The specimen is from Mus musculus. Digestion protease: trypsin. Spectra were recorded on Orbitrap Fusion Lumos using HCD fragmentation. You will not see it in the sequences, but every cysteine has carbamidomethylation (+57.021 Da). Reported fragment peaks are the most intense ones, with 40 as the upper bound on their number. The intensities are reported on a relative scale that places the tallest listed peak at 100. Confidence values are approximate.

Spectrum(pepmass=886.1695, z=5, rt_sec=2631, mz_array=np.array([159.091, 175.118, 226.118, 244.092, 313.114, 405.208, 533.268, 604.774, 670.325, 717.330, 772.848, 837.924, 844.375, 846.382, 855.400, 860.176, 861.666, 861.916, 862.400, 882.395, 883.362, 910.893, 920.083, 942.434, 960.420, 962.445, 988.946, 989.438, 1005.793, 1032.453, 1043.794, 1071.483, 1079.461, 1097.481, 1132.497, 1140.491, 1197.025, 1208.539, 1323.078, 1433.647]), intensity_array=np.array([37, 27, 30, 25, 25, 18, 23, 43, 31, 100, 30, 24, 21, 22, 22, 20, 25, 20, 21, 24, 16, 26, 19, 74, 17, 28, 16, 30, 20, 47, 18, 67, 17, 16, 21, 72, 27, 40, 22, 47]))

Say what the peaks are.
175.118 → y1 +R
405.208 → y3 +TE
533.268 → y4 +Q
670.325 → y5 +H
855.400 → y7 +GQ
942.434 → y8 +S
1071.483 → y9 +E
1208.539 → y10 +H
604.774 → y10 2+
1433.647 → y12 +PQ
717.330 → y12 2+
910.893 → y15 2+ +EEE
960.420 → y16 2+ +V
988.946 → y17 2+ +G
1032.453 → y18 2+ +S
1140.491 → y20 2+ +SE
1197.025 → y21 2+ +L
962.445 → y27 3+
244.092 → b2 +QD
772.848 → y13-H2O 2+
313.114 → b3-H3PO4
226.118 → internal PQ
159.091 → W immonium

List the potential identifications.
QDS[Phospho]QDNCKGWNEGALGGHLSESGVEEEPQHESGQHQTER [98%]